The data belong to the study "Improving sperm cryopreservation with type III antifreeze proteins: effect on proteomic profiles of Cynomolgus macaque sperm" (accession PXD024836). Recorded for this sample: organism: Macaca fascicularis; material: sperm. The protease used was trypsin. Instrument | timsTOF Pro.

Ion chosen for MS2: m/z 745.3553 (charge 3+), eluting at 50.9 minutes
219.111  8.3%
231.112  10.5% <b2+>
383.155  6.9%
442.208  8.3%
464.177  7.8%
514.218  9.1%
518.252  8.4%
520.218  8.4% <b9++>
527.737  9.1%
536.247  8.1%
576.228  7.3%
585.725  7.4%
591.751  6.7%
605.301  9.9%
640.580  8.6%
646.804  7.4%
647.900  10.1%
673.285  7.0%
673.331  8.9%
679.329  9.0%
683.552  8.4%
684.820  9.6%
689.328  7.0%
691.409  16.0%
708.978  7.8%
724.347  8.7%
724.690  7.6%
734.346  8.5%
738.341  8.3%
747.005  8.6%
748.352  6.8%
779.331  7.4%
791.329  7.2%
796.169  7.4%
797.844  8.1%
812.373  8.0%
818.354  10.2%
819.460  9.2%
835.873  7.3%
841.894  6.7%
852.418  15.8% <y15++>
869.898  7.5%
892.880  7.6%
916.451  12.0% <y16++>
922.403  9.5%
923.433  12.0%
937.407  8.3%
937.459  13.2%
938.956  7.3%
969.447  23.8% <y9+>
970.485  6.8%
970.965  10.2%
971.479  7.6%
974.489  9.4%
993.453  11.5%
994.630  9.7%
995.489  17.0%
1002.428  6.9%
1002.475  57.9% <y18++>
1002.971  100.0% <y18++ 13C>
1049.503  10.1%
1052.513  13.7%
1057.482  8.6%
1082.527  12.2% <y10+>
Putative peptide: MVN[+0.9840]GQEELHIISM[+15.9949]ETTSIGK, probability 80% or anything else, probability 20%